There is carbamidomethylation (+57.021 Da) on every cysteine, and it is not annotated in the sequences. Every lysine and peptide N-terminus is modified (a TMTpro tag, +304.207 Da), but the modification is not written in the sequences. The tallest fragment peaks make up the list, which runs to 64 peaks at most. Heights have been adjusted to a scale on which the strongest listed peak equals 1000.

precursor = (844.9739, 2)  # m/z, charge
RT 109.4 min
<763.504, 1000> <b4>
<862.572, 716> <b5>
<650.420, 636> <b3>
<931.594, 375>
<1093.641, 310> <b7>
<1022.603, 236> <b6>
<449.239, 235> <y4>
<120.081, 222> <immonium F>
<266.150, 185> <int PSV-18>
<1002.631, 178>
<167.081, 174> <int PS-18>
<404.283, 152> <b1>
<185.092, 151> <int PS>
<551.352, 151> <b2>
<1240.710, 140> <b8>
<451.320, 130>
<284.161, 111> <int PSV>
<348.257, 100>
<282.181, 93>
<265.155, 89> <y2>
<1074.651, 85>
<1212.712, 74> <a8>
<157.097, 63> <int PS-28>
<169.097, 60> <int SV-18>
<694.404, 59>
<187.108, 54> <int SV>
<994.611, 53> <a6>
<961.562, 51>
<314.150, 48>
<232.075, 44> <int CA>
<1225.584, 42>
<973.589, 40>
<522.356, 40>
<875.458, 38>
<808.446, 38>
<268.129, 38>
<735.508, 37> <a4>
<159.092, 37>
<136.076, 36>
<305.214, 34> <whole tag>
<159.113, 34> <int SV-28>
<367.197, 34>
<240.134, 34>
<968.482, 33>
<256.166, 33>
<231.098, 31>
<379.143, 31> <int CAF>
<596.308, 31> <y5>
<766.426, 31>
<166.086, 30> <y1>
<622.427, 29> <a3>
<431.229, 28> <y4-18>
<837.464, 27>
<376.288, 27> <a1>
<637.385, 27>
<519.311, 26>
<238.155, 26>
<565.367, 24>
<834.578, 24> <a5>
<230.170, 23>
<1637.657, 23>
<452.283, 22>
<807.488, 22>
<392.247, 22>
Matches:
#1 VFVLVCAFPSVF (prob. 99%)
Chemical formula: C77[13C]7H126N14[15N]2O18S
Intensity explained: 73%
Precursor neutral mass: 1687.933 Da

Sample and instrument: The sample comes from Rattus norvegicus. Experimental condition: material: hippocampus; time: young adult (8 weeks old at start); tmt mix: ethanol gavage and water gavage rats; fraction: 7. The digestion used trypsin. Measurements were performed with Q Exactive HF as the instrument.